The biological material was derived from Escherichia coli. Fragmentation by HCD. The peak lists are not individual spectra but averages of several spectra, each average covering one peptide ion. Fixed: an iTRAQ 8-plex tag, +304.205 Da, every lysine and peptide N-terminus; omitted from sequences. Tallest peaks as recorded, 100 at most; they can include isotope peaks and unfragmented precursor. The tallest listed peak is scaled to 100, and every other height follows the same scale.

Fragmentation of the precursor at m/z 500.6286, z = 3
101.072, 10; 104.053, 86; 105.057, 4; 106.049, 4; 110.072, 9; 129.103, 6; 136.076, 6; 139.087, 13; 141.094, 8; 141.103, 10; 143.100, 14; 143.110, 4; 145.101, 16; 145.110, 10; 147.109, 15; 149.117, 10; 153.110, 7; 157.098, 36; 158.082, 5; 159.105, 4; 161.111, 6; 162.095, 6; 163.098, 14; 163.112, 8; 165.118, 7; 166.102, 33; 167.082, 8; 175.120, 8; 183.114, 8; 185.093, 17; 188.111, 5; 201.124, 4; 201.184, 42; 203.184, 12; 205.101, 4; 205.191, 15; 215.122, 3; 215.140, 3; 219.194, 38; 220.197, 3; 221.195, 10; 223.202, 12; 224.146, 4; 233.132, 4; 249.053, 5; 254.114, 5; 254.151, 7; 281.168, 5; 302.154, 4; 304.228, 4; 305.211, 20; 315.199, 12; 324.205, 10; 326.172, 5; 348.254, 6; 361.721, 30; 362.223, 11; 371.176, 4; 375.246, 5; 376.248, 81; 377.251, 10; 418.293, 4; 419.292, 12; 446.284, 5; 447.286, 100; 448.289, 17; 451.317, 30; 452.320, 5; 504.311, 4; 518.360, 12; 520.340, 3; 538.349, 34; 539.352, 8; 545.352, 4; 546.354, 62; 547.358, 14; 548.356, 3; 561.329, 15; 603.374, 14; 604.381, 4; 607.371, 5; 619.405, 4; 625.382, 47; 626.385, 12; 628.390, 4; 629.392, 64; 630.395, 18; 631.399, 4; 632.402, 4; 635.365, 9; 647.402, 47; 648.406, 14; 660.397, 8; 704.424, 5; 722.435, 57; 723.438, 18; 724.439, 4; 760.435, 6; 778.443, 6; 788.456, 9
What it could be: {"AAVTMPSSK": "99%"}
Modified residues: only the fixed ones; Elemental formula: C51[13C]14H114N16[15N]2O19S; Matched intensity: 63%; Bonds covered: 8 of 8; Protein match: Small ribosomal subunit protein uS8 (rpsH, P0A7W7); Protein positions: 23-31
Fragment matches: y1 at 451.317, y2 at 538.349, y3 at 625.382, y4 at 722.435, y4^2+ at 361.721, b1 at 376.248, b2 at 447.286, b3 at 546.354, b4 at 647.402, b5 at 778.443, y2-H2O at 520.340, y3-H2O at 607.371, y4-H2O at 704.424, b4-H2O at 629.392, b5-H2O at 760.435, a1 at 348.254, a2 at 419.292, a3 at 518.360, a4 at 619.405, PS-CO internal at 157.098, PS-H2O internal at 167.082, VT-H2O internal at 183.114, PS internal at 185.093, VT internal at 201.124, imm. M at 104.053, intact tag at 305.211, imm. M 13C at 105.057, y4^2+ 13C at 362.223, b1 13C at 377.251, b2 13C at 448.289, y1 13C at 452.320, y2 13C at 539.352, b3 13C at 547.358, b3 13C2 at 548.356, y3 13C at 626.385, b4-H2O 13C at 630.395, b4-H2O 13C2 at 631.399, b4 13C at 648.406, y4 13C at 723.438, y4 13C2 at 724.439